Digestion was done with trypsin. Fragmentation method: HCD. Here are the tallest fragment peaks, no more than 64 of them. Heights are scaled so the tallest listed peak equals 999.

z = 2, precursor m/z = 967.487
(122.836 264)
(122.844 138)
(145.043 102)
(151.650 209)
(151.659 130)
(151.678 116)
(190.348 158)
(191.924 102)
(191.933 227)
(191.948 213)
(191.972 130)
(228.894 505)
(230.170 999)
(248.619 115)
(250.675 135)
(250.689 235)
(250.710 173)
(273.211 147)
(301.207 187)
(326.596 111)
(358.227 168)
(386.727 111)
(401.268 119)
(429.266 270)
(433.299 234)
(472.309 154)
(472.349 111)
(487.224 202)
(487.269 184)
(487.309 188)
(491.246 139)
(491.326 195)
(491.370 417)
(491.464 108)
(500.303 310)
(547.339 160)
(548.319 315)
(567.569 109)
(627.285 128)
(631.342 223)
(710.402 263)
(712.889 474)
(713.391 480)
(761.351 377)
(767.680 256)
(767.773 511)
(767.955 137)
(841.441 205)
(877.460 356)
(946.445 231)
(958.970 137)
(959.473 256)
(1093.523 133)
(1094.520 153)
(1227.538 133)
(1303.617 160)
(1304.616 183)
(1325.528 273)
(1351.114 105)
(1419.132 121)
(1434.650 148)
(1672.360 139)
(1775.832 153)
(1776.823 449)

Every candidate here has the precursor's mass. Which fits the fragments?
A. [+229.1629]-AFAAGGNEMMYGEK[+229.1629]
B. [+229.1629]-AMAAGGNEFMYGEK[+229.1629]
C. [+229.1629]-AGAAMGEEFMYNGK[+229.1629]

Answer: C

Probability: 0.99
Peak annotations: 230.170 tag ion | 500.303 b4 | 429.266 b3 | 710.402 y4 | 959.473 prec-NH3++ iso1 | 433.299 y2 | 946.445 b8 | 631.342 b5 | 841.441 y5 | 301.207 b1 | 1304.616 y9 iso1 | 358.227 b2 | 1303.617 y9 | 547.339 y3 | 472.309 a4 | 1094.520 b9 iso1 | 1434.650 y10 | 273.211 a1 | 958.970 prec-NH3++ | 1093.523 b9 | 401.268 a3